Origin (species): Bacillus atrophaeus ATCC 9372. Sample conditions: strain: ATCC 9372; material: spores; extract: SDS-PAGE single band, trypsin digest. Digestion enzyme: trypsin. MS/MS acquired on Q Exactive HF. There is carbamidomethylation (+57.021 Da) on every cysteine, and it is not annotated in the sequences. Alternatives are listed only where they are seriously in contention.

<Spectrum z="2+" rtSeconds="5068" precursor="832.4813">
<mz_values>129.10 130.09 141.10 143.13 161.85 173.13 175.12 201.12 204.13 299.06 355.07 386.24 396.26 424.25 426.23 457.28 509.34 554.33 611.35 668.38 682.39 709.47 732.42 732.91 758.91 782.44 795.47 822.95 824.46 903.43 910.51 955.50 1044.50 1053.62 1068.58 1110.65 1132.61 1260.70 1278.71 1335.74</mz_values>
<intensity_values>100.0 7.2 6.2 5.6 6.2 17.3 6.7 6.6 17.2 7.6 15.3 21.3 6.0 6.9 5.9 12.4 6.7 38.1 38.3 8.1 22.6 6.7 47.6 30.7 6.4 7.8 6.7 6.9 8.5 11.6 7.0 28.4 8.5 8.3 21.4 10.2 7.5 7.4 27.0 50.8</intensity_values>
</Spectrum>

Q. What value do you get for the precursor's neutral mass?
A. 1662.948 Da [(m/z − 1.00728) × 2].

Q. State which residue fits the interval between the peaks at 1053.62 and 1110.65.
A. Delta = 57.03; match: glycine (G) (residue mass 57.02).

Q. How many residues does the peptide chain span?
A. 17 residues in total.

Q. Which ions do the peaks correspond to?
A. {"y2 +GK": 204.13, "y5 +PGV": 457.28, "y6 +P": 554.33, "y7 +G": 611.35, "y8 +A": 682.39, "y9 +L": 795.47, "y10 +C": 955.50, "y11 +L": 1068.58, "y13 +PI": 1278.71, "y14 +G": 1335.74, "y14++": 668.38, "y15++ +K": 732.42, "b2 +SL": 201.12, "b4 +KG": 386.24, "b7 +PIL": 709.47, "b10 +CLA": 1053.62, "b11 +G": 1110.65, "y1-H2O": 129.10, "y1-NH3": 130.09, "a2": 173.13, "internal LKGP": 396.26}

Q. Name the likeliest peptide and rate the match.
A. SLKGPILCLAGPPGVGK
Confidence: 99%

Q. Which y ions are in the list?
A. y2, y5, y6, y7, y8, y9, y10, y11, y13, y14 and y15.

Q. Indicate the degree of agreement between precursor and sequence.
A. -0.6 ppm, based on a calculated m/z of 832.4818.

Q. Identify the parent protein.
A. Lon protease (lon, A0ABM5LZH6), residues 344 to 360.